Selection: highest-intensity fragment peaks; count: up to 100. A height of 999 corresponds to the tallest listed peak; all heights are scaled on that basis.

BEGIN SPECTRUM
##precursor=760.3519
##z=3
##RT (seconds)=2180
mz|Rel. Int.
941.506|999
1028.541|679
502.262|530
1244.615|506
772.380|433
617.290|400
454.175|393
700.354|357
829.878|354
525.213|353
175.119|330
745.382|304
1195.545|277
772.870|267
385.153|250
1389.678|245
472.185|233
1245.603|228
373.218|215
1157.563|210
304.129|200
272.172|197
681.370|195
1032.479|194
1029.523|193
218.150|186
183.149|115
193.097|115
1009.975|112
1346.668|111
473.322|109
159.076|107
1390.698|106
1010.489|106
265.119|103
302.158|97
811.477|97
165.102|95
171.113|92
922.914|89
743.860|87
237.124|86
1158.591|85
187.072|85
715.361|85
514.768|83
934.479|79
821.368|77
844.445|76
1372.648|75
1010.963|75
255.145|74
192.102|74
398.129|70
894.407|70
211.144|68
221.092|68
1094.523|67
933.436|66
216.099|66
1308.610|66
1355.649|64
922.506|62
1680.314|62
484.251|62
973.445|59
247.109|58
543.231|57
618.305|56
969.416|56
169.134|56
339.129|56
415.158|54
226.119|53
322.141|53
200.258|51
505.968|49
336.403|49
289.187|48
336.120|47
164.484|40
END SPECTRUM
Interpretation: LGYTGEN(deam)GGGQSESPVKDETPR
P(correct): 0.95
Modified residues: deamidation on N7
Chemical formula: C94H147N27O39
Precursor error: -0.5 ppm
Matched intensity: 55%
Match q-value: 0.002
Residues the ladder does not order: L1-G2
Fragment ions: 159.076 int TG, 171.113 b2, 175.119 y1, 187.072 int GE, 193.097 int GY-CO, 216.099 int QS, 221.092 int GY, 237.124 int YT-CO, 247.109 int YT-H2O, 255.145 y2-NH3, 265.119 int YT, 272.172 y2, 304.129 int GYT-H2O, 322.141 int GYT, 373.218 y3, 484.251 y4-H2O, 502.262 y4, 514.768 y9^2, 617.290 y5, 715.361 y13^2, 743.860 y14^2, 745.382 y6, 772.380 y15^2, 821.368 y16-NH3^2, 829.878 y16^2, 844.445 y7, 894.407 y17^2, 922.914 y18^2, 941.506 y8, 973.445 y19^2, 1028.541 y9, 1157.563 y10, 1244.615 y11, 1355.649 y12-NH3, 1372.648 y12

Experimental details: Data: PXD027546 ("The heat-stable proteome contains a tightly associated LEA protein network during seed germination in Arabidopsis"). Derived from Arabidopsis thaliana. Sample conditions: strain: Col-0; genotype: wild type; extract: heat-stable protein fraction. The sample was digested using trypsin. Spectra were acquired by HCD fragmentation; the instrument was Q Exactive HF.